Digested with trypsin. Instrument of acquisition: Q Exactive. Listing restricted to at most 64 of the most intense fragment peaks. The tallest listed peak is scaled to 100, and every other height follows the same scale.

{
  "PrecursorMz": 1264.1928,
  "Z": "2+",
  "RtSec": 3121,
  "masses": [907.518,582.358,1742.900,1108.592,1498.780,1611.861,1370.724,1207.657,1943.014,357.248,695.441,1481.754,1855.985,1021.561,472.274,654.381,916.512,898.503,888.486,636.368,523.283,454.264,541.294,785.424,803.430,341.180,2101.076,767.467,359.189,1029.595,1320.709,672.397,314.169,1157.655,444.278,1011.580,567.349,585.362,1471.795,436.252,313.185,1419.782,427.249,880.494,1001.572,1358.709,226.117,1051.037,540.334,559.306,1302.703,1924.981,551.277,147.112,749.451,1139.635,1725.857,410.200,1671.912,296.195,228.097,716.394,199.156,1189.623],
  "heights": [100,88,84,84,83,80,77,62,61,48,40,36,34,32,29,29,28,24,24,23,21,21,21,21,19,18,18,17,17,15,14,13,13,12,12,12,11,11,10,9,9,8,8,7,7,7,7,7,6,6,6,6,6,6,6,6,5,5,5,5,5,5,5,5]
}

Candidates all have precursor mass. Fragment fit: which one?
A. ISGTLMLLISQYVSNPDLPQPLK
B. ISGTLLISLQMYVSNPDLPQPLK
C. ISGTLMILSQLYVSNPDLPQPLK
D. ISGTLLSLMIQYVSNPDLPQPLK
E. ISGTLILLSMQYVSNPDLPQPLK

D, sequence ISGTLLSLMIQYVSNPDLPQPLK. b and y ions matched in the spectrum: 17 for A, 17 for B, 17 for C, 22 for D and 18 for E.

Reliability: near certain
Annotated peaks:
* 147.112 = y1
* 357.248 = y3
* 582.358 = y5
* 695.441 = y6
* 907.518 = y8
* 1021.561 = y9
* 1108.592 = y10
* 1207.657 = y11
* 1370.724 = y12
* 1498.780 = y13
* 1611.861 = y14
* 1742.900 = y15
* 1855.985 = y16
* 1943.014 = y17
* 359.189 = b4
* 472.274 = b5
* 585.362 = b6
* 916.512 = b9
* 1029.595 = b10
* 1157.655 = b11
* 1320.709 = b12
* 1419.782 = b13
* 1481.754 = y13-NH3
* 341.180 = b4-H2O
* 454.264 = b5-H2O
* 567.349 = b6-H2O
* 654.381 = b7-H2O
* 767.467 = b8-H2O
* 898.503 = b9-H2O
* 1011.580 = b10-H2O
* 1139.635 = b11-H2O
* 1302.703 = b12-H2O
* 444.278 = a5
* 226.117 = internal-PQ
* 436.252 = internal-LPQP
* 551.277 = internal-PDLPQ
Further peaks fit a co-eluting peptide: VVNIPNSMTVLDELLPISIEMAK [z=2] - b3 313.185, y8 888.486, y12 1358.709, y13 1471.795, y15 1671.912, y19 2101.076